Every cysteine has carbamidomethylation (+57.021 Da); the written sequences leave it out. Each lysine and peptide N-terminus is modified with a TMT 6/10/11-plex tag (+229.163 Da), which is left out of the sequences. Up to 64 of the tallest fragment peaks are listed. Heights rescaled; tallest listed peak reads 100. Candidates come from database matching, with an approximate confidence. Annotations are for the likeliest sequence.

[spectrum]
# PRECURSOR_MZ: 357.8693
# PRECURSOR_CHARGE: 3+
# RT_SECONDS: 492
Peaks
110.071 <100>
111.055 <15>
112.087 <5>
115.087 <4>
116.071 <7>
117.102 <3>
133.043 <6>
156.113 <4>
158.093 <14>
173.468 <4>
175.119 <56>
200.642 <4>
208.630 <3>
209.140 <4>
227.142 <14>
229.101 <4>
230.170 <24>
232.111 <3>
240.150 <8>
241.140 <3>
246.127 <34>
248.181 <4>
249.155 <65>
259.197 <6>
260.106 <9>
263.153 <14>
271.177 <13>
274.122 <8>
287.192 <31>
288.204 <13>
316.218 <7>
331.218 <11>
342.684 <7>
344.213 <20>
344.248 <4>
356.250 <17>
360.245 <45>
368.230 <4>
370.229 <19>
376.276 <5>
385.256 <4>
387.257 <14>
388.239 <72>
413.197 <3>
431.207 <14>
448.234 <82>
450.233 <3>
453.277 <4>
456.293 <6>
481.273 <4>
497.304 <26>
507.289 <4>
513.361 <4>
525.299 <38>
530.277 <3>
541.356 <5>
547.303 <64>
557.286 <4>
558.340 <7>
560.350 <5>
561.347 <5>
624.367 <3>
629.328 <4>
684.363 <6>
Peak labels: [(175.119, "y1"), (288.204, "y2"), (448.234, "y3"), (547.303, "y4"), (684.363, "y5"), (342.684, "y5^2"), (287.192, "b1"), (388.239, "b2"), (525.299, "b3"), (263.153, "b3^2"), (624.367, "b4"), (158.093, "y1-NH3"), (271.177, "y2-NH3"), (431.207, "y3-NH3"), (530.277, "y4-NH3"), (370.229, "b2-H2O"), (507.289, "b3-H2O"), (259.197, "a1"), (360.245, "a2"), (497.304, "a3"), (232.111, "internal-VC-CO"), (246.127, "internal-CL-CO"), (260.106, "internal-VC"), (274.122, "internal-CL"), (110.071, "immonium H"), (112.087, "immonium R-NH3"), (133.043, "immonium C(cam)"), (230.170, "whole tag")]
Best hit: GTHVCLR, probability 0.99
Mass error: +0.3 ppm | Explained intensity: 72% | Cleavages seen: 6 of 6 | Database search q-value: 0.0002 | Protein: Uncharacterized protein (CTHT_0070380, G0SHK7) | Position in protein: 276-282 | Protein's organism: Chaetomium thermophilum | Precursor neutral mass: 1070.586 Da

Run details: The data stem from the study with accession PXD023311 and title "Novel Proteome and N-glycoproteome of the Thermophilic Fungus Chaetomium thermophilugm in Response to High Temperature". The biological source of the sample is Thermochaetoides thermophila. Sample details: strain: CGMCC 3.17990; material: mycelium; medium: CCM medium; time: 3 days growth; temperature: 30, 50 and 55 °C mixed in one TMT set; fraction: 15. Proteolysis was carried out with trypsin. Measured on Q Exactive Plus (HCD).